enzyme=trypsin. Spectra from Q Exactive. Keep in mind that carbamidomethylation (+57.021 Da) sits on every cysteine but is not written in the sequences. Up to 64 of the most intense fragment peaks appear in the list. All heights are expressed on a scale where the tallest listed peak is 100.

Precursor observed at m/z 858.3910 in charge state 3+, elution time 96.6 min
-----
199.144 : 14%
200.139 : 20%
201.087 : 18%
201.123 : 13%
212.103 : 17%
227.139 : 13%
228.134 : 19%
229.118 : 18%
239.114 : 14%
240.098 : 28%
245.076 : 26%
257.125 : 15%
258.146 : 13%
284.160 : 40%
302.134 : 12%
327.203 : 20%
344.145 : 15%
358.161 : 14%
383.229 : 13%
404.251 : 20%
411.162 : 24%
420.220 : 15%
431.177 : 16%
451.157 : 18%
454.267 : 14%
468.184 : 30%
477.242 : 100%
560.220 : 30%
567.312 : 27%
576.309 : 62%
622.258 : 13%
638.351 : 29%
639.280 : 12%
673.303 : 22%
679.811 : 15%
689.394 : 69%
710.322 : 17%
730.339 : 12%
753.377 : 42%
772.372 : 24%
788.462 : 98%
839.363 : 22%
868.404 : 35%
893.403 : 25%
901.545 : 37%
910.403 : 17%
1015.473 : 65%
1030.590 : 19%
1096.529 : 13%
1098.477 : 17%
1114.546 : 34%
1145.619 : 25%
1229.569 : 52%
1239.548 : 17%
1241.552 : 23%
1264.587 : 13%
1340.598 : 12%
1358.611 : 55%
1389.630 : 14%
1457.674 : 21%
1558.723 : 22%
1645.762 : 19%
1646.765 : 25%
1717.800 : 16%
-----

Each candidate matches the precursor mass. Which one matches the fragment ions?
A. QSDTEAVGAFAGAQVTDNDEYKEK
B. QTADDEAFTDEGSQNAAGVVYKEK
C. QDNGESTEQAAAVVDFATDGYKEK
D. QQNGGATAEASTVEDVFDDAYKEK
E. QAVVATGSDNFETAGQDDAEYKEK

Choice D (QQNGGATAEASTVEDVFDDAYKEK).

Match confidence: near certain
Peak annotations:
ion	m/z
int. AE	201.087
int. TV	201.123
int. VE	229.118
b2-H2O	239.114
b2-NH3	240.098
int. ED	245.076
b2	257.125
y2-H2O	258.146
y4++	284.160
int. TAE	302.134
int. VED	344.145
y3	404.251
b4-NH3	411.162
b5-NH3	468.184
y4	567.312
y5	638.351
b7-H2O	639.280
y11++	679.811
b8-H2O	710.322
y6	753.377
b9-H2O	839.363
y7	868.404
b10-H2O	910.403
y8	1015.473
y9-H2O	1096.529
b12-H2O	1098.477
y9	1114.546
y10	1229.569
y11-H2O	1340.598
y11	1358.611
y12	1457.674
y14	1645.762
y14 M+1	1646.765